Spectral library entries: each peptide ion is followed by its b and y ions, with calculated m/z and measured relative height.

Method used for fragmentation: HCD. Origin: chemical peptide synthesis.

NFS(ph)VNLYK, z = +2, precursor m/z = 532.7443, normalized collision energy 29
147.113/66 "y1"
262.119/35 "b2"
310.176/77 "y2"
423.260/26 "y3"
429.117/6 "b3"
475.723/30 "y7 2+"
537.303/57 "y4"
636.372/54 "y5"
642.228/10 "b5"
803.370/100 "y6"

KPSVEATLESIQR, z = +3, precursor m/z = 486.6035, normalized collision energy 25
175.119/13 "y1"
208.634/2 "y3 2+"
226.155/2 "b2"
252.150/6 "y4 2+"
303.178/24 "y2"
306.671/2 "b6 2+"
316.672/5 "y5 2+"
357.195/13 "b7 2+"
373.214/12 "y6 2+"
412.255/3 "b4"
413.737/4 "b8 2+"
416.262/20 "y3"
423.738/3 "y7 2+"
478.258/9 "b9 2+"
503.294/99 "y4"
521.774/3 "b10 2+"
541.298/8 "b5"
612.335/25 "b6"
632.336/100 "y5"
713.383/68 "b7"
745.420/20 "y6"
826.467/28 "b8"
846.468/2 "y7"
955.509/6 "b9"
1042.542/3 "b10"

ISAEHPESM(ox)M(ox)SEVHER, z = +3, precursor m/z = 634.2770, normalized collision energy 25
201.123/22 "b2"
441.220/11 "y3"
452.203/11 "y7 2+"
538.262/33 "b5"
540.289/22 "y4"
682.284/78 "y11 2+"
750.814/33 "y12 2+"
756.363/22 "y6"
850.854/56 "y14 2+"
894.370/100 "y15 2+"

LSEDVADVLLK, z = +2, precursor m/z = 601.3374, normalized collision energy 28
147.113/15 "y1"
201.123/66 "b2"
260.197/14 "y2"
330.166/5 "b3"
373.281/17 "y3"
379.245/3 "y7 2+"
445.193/24 "b4"
472.349/18 "y4"
501.279/5 "y9 2+"
544.261/10 "b5"
544.795/7 "y10 2+"
587.376/27 "y5"
615.298/2 "b6"
658.413/100 "y6"
730.325/2 "b7"
757.482/37 "y7"
829.394/4 "b8"
872.509/71 "y8"
942.478/3 "b9"
1001.551/82 "y9"
1088.583/72 "y10"

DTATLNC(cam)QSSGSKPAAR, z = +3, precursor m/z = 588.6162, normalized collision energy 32
175.119/8 "y1"
217.082/27 "b2"
246.156/3 "y2"
288.119/9 "b3"
317.193/3 "y3"
343.701/2 "y7 2+"
387.217/4 "y8 2+"
389.167/13 "b4"
414.246/54 "y4"
430.733/7 "y9 2+"
494.762/10 "y10 2+"
502.251/1 "b5"
542.341/6 "y5"
574.777/42 "y11 2+"
629.373/6 "y6"
631.799/100 "y12 2+"
686.394/15 "y7"
688.341/55 "y13 2+"
738.865/45 "y14 2+"
773.426/20 "y8"
774.383/34 "y15 2+"
860.458/32 "y9"
988.517/13 "y10"
1148.548/7 "y11"
1262.591/4 "y12"

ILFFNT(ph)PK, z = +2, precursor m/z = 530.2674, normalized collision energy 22
227.175/37 "b2"
244.166/2 "y2"
374.244/3 "b3"
417.183/8 "y6 2+"
473.725/4 "y7 2+"
539.223/3 "y4"
686.291/14 "y5"
833.359/100 "y6"
946.443/13 "y7"

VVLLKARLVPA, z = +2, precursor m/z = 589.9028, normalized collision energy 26
187.108/86 "y2"
199.144/26 "b2"
286.176/2 "y3"
312.228/22 "b3"
377.750/1 "y7 2+"
390.776/2 "b7 2+"
425.312/6 "b4"
434.292/3 "y8 2+"
447.318/9 "b8 2+"
490.834/31 "y9 2+"
496.853/43 "b9 2+"
540.369/8 "y10 2+"
545.379/6 "b10 2+"
555.361/3 "y5"
626.398/17 "y6"
754.493/23 "y7"
867.577/20 "y8"
893.629/8 "b8"
980.661/22 "y9"
992.698/100 "b9"

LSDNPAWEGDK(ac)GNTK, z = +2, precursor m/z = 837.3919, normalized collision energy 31
147.113/4 "y1"
201.123/14 "b2"
248.160/8 "y2"
316.150/11 "b3"
362.203/6 "y3"
419.225/24 "y4"
430.193/25 "b4"
527.246/6 "b5"
538.754/5 "y9 2+"
589.330/42 "y5"
598.283/11 "b6"
622.799/46 "y11 2+"
679.820/3 "y12 2+"
704.357/10 "y6"
761.379/84 "y7"
784.362/6 "b7"
890.421/96 "y8"
913.405/6 "b8"
1076.501/100 "y9"
1147.538/33 "y10"
1244.591/89 "y11"
1358.634/6 "y12"
1473.661/4 "y13"
1560.693/2 "y14"

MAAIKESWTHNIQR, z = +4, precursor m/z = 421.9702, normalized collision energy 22
203.085/4 "b2"
274.122/1 "b3"
303.178/2 "y2"
334.185/2 "y5 2+"
384.709/2 "y6 2+"
416.262/1 "y3"
433.558/5 "y10 3+"
471.253/6 "y11 3+"
477.749/1 "y7 2+"
494.932/41 "y12 3+"
518.611/100 "y13 3+"
521.265/4 "y8 2+"
530.305/4 "y4"
585.786/6 "y9 2+"
649.834/9 "y10 2+"
667.363/1 "y5"
706.376/2 "y11 2+"

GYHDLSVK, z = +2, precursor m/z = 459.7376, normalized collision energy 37
147.113/100 "y1"
221.092/2 "b2"
246.181/25 "y2"
333.213/23 "y3"
349.695/58 "y6 2+"
358.151/33 "b3"
446.297/30 "y4"
473.178/53 "b4"
561.324/42 "y5"
586.262/19 "b5"
673.294/18 "b6"
698.383/32 "y6"

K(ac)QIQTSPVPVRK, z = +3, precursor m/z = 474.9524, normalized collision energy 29
147.113/3 "y1"
250.171/16 "y4 2+"
270.661/7 "b4 2+"
299.171/14 "b2"
321.184/4 "b5 2+"
348.232/10 "y6 2+"
364.701/2 "b6 2+"
391.748/3 "y7 2+"
402.282/2 "y3"
412.255/14 "b3"
499.335/100 "y4"
506.301/1 "y9 2+"
540.314/12 "b4"
562.843/3 "y10 2+"
598.404/8 "y5"
641.362/8 "b5"
695.456/54 "y6"
728.394/10 "b6"
782.488/5 "y7"
883.536/5 "y8"

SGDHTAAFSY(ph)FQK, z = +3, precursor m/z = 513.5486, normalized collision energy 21
147.113/11 "y1"
275.171/2 "y2"
320.638/13 "b7 2+"
376.654/50 "y5 2+"
394.172/15 "b8 2+"
422.240/16 "y3"
437.688/10 "b9 2+"
450.189/67 "y6 2+"
485.707/3 "y7 2+"
559.203/4 "b10 2+"
569.231/13 "b6"
640.269/100 "b7"
665.269/44 "y4"
726.303/4 "y12 2+"
752.302/100 "y5"
787.337/31 "b8"
874.369/3 "b9"
899.370/18 "y6"
1117.399/2 "b10"

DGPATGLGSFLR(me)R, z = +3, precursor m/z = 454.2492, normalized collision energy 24
173.056/7 "b2"
175.119/1 "y1"
270.108/8 "b3"
341.146/3 "b4"
375.224/4 "y6 2+"
431.767/5 "y7 2+"
460.277/65 "y8 2+"
510.801/100 "y9 2+"
546.320/63 "y10 2+"
594.846/46 "y11 2+"
623.357/1 "y12 2+"

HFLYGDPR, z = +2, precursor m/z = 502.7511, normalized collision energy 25
175.119/2 "y1"
272.172/100 "y2"
285.135/18 "b2"
398.219/5 "b3"
561.282/3 "b4"
607.283/2 "y5"
720.367/7 "y6"
733.330/56 "b6"
867.436/4 "y7"